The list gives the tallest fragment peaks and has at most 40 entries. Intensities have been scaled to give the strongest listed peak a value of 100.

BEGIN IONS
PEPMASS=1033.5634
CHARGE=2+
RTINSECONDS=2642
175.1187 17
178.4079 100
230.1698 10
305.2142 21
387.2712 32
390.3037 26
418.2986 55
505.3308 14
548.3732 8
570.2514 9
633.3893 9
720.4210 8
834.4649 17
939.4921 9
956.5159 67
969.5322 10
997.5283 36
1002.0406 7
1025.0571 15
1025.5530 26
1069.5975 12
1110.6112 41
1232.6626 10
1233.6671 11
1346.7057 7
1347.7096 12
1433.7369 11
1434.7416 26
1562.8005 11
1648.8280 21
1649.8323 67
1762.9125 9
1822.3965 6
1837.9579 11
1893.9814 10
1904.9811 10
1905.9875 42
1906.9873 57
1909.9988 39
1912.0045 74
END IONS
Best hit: [TMTpro]-ISQSNYIPTQQDVLR [high, 99%]
PTMs: a TMTpro tag on the N-terminus
Chemical formula: C84[13C]7H149N23[15N]2O29
Calculated mass: 2065.1129 Da
Share of listed intensity explained: 49%
Bonds covered: 9 of 14
Protein match: Guanine nucleotide-binding protein G(i) subunit alpha-3 (GNAI3, P08754)
Protein positions: 162-176
Taxon: Homo sapiens
Observed mass: 2065.112 Da
Residues the ladder does not order: P8-D12, V13-L14
Labelled peaks: {"y1": 175.1187, "tag ion": 305.2142, "y3": 387.2712, "a1": 390.3037, "b1": 418.2986, "b2": 505.3308, "internal-PTQQD": 570.2514, "b3": 633.3893, "b4": 720.4210, "b5": 834.4649, "y8-NH3": 939.4921, "y8": 956.5159, "a6": 969.5322, "b6": 997.5283, "precursor-NH3^2": 1025.0571, "precursor-NH3^2 isotope": 1025.5530, "y9": 1069.5975, "b7": 1110.6112, "y10": 1232.6626, "y10 isotope": 1233.6671, "y11": 1346.7057, "y12": 1433.7369, "y14": 1648.8280}

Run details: Sampled organism(s): Homo sapiens. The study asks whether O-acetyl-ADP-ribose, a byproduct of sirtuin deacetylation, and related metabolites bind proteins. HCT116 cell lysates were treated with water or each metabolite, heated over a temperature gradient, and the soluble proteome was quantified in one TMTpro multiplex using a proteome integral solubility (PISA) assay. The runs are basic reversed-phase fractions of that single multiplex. The sample: strain: HCT116; material: cell lysate; extract: soluble fraction after 48-58 °C heat gradient; multiplexed treatments: water control, O-acetyl-ADP-ribose, ADP-ribose, nicotinamide, NAD, AMP (1 mM each). Digestion: trypsin. Instrument = Orbitrap Fusion Lumos; fragmentation = HCD.